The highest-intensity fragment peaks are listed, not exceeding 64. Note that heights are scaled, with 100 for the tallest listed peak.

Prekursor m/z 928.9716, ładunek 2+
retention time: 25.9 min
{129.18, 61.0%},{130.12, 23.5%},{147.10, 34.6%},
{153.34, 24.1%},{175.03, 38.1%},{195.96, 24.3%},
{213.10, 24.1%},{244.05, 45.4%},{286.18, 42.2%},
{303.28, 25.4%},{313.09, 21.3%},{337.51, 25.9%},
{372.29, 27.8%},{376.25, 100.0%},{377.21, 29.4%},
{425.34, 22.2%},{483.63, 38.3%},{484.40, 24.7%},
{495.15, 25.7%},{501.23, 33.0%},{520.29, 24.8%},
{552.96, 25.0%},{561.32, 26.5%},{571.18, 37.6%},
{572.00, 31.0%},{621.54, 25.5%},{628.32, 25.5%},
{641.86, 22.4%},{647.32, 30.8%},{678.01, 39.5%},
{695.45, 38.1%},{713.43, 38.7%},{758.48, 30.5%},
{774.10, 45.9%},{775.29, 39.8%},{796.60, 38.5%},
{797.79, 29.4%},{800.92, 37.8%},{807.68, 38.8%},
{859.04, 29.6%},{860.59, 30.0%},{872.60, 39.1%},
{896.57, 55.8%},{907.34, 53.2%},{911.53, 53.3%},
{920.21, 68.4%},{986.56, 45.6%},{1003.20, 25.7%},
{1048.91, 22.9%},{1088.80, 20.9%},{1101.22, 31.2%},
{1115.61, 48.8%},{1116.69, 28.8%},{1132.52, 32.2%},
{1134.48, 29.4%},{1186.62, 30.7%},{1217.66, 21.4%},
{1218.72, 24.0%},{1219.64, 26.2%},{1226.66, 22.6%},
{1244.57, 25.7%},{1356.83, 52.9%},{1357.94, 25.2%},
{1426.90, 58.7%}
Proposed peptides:
#1 NEKELQEVIQQQNEK - 0.99
Mods: none; Elemental formula: C77H129N23O30; Precursor mass error: +0.6 ppm; Bond coverage: 6 of 14; Protein match: Sperm-associated antigen 5 (SPAG5, Q96R06); Protein positions: 1040-1054; Protein's organism: Homo sapiens; Order not shown by the fragments: N1-E2, L5-Q6, V8-E14
Annotated peaks: y1 = 147.10; y8 = 986.56; y9 = 1115.61; y11 = 1356.83; y13^2+ = 807.68; b2 = 244.05; b3 = 372.29; b4 = 501.23; y1-18 = 129.18; y5-18 = 628.32; y10-17 = 1226.66; prec-18^2+ = 920.21; y9 iso1 = 1116.69; y11 iso1 = 1357.94

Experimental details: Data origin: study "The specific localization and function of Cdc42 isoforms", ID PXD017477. Species sampled: Homo sapiens. The study asks whether the two splice isoforms of CDC42, the ubiquitous (CDC42u) and the brain isoform (CDC42b), bind different partners. GFP-tagged constitutively active forms of each isoform, and a GFP-only control, were expressed in HEK cells and pulled down with GFP-Trap beads. Co-precipitated proteins were identified by LC-MS/MS with 4 replicates per condition. Conditions of this sample: strain: HEK; material: cell lysate; extract: GFP-Trap immunoprecipitation, on-bead trypsin/LysC digest; time: 2 days after transfection. The sample was digested using trypsin. Which instrument and fragmentation? Orbitrap Fusion and HCD. The fragment scans are low resolution (about ±0.5 m/z).